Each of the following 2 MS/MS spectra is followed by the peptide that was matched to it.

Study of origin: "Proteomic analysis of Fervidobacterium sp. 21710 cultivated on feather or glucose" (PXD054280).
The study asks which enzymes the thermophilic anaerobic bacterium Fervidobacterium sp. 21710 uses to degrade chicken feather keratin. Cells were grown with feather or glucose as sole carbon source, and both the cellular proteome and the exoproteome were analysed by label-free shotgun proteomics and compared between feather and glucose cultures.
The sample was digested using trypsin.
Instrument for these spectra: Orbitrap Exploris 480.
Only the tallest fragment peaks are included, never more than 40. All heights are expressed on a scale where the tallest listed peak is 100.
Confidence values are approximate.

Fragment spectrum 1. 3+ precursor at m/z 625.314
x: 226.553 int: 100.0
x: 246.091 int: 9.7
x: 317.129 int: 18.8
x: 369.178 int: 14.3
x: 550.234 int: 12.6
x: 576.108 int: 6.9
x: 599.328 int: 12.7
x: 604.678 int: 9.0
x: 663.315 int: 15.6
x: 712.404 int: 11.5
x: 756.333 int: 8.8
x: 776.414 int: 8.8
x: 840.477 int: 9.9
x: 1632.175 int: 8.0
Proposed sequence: MNAAPGVDLTQLLNNM[Oxidation]R, probability 0.90
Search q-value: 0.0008
Order taken from the database: M1-N2, A4-D8, L9-Q11, N14-R17
Fragment annotation:
| m/z | ion |
|---|---|
| 550.234 | y4 |
| 663.315 | y5 |
| 776.414 | y6 |
| 246.091 | b2 |
| 317.129 | b3 |
| 756.333 | b8 |
| 599.328 | y5-CH4SO |
| 369.178 | internal-PGVD |

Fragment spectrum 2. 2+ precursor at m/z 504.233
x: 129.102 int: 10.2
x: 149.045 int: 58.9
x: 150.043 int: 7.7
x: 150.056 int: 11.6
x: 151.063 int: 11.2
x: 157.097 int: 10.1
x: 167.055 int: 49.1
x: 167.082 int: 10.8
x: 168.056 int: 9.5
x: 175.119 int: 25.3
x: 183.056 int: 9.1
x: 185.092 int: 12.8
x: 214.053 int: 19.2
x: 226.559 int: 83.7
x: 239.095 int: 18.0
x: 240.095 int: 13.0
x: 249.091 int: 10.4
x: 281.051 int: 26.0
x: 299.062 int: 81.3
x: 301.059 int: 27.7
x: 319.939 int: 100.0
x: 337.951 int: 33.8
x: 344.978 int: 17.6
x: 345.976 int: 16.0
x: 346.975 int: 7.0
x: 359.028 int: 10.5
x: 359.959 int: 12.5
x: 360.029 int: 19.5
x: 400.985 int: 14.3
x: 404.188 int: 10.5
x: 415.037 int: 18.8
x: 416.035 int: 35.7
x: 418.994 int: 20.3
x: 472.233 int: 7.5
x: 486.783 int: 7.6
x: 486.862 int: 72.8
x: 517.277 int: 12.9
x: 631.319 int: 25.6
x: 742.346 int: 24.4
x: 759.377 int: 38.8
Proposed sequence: TM[Oxidation]QNLNDR, probability 0.90
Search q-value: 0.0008
Order taken from the database: T1-M2, N6-D7
Fragment annotation:
| m/z | ion |
|---|---|
| 175.119 | y1 |
| 404.188 | y3 |
| 517.277 | y4 |
| 631.319 | y5 |
| 759.377 | y6 |
| 249.091 | b2 |
| 742.346 | y6-NH3 |
| 185.092 | b2-CH4SO |
| 472.233 | parent-CH4SO++ |